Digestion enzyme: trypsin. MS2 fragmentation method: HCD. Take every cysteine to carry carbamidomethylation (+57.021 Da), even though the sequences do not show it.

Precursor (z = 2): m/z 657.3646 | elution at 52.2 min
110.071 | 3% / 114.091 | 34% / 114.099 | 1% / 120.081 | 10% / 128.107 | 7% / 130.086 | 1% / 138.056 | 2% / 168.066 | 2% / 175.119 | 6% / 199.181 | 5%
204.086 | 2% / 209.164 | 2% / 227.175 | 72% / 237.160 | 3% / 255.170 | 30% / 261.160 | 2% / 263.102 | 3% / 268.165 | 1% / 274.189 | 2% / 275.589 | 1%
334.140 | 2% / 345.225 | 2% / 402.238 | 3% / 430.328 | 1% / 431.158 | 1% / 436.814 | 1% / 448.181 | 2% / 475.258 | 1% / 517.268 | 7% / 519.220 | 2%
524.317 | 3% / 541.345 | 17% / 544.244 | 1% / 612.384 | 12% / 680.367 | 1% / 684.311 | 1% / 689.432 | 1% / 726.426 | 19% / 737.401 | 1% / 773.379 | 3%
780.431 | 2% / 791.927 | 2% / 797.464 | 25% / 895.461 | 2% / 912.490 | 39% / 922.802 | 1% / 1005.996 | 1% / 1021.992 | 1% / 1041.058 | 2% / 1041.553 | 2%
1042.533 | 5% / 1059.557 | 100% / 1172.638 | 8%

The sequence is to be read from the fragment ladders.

Precursor m/z 657.3646 at 2+ works out to 1312.715 Da neutral mass.

y series, read from the C-terminus, beginning at water plus a proton (19.018):
y1 175.119: +156.101 = R
y2 274.189: +99.070 = V
y3 345.225: +71.036 = A
y5 541.345: +196.120 = possibly P + V (order not shown)
y6 612.384: +71.039 = A
y7 726.426: +114.042 = N
y8 797.464: +71.038 = A
y9 912.490: +115.026 = D
y10 1059.557: +147.067 = F
y11 1172.638: +113.081 = L/I
The gap from the last y ion to the whole peptide (MH+) is 141.08, which corresponds to V with the terminal +42.01

The b ladder begins at 1.007 (a proton) and is read from the N-terminus:
b(n) 255.170: +254.163 = residues not identified by this step
b(n) 402.238: +147.068 = F
b(n) 517.268: +115.030 = D
b(n) 773.379: +256.111 = a gap consistent with Q + Q

Sequence with mass gaps: [Acetyl]-VLFDANA(196.120 Da)AVR. Any L could be I.

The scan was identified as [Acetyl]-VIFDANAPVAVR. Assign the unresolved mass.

PV weighs 196.121, for the gap of 196.120.
The peptide's calculated mass is 1312.714 Da.

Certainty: almost certain
Explained peaks: 175.119 [y1+], 274.189 [y2+], 345.225 [y3+], 541.345 [y5+], 612.384 [y6+], 726.426 [y7+], 797.464 [y8+], 912.490 [y9+], 1059.557 [y10+], 1172.638 [y11+], 255.170 [b2+], 402.238 [b3+], 517.268 [b4+], 773.379 [b7+], 524.317 [y5-NH3+], 780.431 [y8-NH3+], 895.461 [y9-NH3+], 1041.553 [y10-H2O+], 1042.533 [y10-NH3+], 237.160 [b2-H2O+], 114.091 [a1+], 227.175 [a2+], 261.160 [int. IF], 263.102 [int. FD], 268.165 [int. APV], 334.140 [int. FDA], 448.181 [int. FDAN], 120.081 [Imm-F]